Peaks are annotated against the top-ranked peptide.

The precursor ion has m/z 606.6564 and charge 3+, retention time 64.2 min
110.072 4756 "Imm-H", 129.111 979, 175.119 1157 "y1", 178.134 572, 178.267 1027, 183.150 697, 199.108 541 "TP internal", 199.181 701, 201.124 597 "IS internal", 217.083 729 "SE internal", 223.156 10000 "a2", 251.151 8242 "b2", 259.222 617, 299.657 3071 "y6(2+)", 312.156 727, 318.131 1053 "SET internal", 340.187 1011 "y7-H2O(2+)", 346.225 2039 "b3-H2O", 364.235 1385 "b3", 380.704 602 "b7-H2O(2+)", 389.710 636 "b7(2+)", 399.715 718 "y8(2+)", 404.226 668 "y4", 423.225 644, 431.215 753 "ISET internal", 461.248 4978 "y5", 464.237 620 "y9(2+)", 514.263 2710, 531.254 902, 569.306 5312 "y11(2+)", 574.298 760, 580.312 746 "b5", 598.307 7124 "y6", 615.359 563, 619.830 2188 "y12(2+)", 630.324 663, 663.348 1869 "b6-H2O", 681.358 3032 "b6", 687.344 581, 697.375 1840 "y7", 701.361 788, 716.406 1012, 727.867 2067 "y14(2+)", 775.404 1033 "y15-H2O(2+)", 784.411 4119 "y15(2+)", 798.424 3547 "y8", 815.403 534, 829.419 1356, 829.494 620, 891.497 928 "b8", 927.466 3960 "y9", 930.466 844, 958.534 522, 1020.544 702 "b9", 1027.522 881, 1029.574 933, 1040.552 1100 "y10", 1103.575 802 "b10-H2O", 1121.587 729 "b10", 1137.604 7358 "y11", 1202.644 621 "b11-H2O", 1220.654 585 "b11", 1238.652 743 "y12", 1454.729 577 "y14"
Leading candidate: HIISETPIETVHGGATR (almost certain, 99%)
Modified residues: none
Monoisotopic mass: 1816.9432 Da
Precursor mass error: +2.3 ppm
Share of listed intensity explained: 83%
From protein: Bifunctional enzyme IspD/IspF (ispDF, Q2K8V5)

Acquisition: Species sampled: Rhizobium etli CFN 42. Recorded for this sample: strain: CFN42; material: free-living cells; setting: free-living culture; time: 6 h growth; medium: minimal medium with ammonium chloride and succinate. Protease for the digest: trypsin. Measured on LTQ (HCD).